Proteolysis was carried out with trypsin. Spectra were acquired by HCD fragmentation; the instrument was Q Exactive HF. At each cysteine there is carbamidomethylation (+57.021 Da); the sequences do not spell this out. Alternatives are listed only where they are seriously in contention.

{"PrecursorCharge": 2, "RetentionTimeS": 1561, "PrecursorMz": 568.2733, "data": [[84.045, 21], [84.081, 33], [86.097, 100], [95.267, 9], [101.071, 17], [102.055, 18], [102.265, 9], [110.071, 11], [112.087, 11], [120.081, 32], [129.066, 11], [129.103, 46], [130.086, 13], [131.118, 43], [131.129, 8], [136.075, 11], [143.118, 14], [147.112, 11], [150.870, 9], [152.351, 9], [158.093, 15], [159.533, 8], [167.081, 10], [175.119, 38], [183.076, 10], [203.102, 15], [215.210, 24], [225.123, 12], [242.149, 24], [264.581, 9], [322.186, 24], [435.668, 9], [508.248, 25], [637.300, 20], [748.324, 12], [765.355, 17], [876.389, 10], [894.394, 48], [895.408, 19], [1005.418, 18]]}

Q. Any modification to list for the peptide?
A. Modifications to report: none.

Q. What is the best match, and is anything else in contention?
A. LQEQEGEFR
Confidence: 0.99
Could also be: none

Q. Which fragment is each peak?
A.
84.045	E-18 immonium
86.097	L/I immonium
101.071	Q immonium
102.055	E immonium
112.087	R-17 immonium
120.081	F immonium
158.093	y1-17
175.119	y1
225.123	b2-17
242.149	b2
322.186	y2
508.248	y4
637.300	y5
748.324	y6-17
765.355	y6
876.389	y7-18
894.394	y7
1005.418	y8-17

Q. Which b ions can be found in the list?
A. b2.